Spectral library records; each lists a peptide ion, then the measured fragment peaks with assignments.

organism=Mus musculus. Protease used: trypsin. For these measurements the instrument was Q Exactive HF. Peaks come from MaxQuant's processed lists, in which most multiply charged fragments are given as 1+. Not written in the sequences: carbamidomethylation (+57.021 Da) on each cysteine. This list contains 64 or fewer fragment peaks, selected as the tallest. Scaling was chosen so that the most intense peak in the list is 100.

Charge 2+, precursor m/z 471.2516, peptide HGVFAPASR
101.071|6
102.055|2
104.053|11
110.072|100 "immonium H"
118.522|2
120.081|4 "immonium F"
129.102|40
130.086|10
133.043|3
136.076|73
141.102|2
147.113|16
149.074|2
158.092|2 "y1-NH3"
167.093|11 "a2"
173.128|2
175.119|17 "y1"
182.129|4
183.113|15
185.092|2
185.165|6
187.144|2
195.088|46 "b2"
197.128|7
200.139|4
215.139|9
226.118|3
228.134|4
230.108|9
231.097|5
235.144|48
243.109|2
244.129|3
245.124|2 "y2-NH3"
248.160|6
261.156|11
263.139|5
276.145|17 "b3-H2O"
292.165|3
294.156|15 "b3"
303.177|2
339.166|4
349.208|7
360.224|3
370.208|2
408.190|2
413.215|7 "y4-NH3"
430.241|10 "y4"
438.271|2
448.276|4
452.226|2
462.766|3
501.278|8 "y5"
565.310|2
648.346|29 "y6"
678.366|34
715.409|5
729.315|6
747.415|15 "y7"
777.432|2
804.436|42 "y8"
842.400|4
923.484|6
941.495|20 "precursor"
ID confidence: 99%